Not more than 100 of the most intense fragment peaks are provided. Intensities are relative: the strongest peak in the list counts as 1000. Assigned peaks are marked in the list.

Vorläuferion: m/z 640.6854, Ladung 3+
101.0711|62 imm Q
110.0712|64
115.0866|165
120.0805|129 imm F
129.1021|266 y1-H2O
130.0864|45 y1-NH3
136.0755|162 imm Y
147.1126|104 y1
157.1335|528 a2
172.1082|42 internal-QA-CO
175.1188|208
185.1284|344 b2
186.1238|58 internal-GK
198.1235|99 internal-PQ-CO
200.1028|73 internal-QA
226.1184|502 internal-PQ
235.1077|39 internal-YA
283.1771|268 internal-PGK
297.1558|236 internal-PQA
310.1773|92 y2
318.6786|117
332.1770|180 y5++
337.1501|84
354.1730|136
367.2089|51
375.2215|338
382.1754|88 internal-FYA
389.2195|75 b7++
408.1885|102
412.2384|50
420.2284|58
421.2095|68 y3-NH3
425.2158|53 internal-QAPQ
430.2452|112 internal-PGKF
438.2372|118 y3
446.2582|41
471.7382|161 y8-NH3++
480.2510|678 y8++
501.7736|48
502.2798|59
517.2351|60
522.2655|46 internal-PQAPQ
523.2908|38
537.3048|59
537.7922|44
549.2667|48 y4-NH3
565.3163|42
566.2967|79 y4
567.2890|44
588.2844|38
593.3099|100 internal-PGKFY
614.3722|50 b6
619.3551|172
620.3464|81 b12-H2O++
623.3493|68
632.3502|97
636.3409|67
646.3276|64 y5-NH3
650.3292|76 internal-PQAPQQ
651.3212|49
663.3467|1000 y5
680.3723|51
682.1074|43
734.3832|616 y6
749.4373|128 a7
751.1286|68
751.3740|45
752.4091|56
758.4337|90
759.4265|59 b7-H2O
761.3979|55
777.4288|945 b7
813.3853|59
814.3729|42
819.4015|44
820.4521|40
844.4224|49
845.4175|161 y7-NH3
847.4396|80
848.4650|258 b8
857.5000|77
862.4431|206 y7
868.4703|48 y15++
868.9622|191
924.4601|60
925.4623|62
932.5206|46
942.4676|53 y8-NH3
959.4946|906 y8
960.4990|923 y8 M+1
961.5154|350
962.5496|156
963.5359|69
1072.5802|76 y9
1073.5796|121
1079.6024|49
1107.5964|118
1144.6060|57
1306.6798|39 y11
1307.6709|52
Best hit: LAPGKFYALPQAPQQYK (99%)
PTMs: none; Elemental formula: C92H138N22O23; Calculated monoisotopic mass: 1919.0305 Da; Error: +2.0 ppm; Share of listed intensity explained: 70%; Organism: Akkermansia muciniphila; Observed mass: 1919.034 Da; Stretches of unproven order: L1-A2, P3-F6

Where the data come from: Sample source (organism): Akkermansia muciniphila ATCC BAA-835. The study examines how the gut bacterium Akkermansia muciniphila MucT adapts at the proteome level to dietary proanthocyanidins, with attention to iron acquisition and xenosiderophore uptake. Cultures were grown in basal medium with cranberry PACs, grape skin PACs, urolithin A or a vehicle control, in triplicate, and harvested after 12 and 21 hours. The sample: strain: MucT (ATCC BAA-835); material: cells; medium: basal medium; treatment: vehicle control; time: 12 h. Digestion of the proteins employed trypsin. Instrument used: Orbitrap Exploris 480. Fragmentation used: HCD.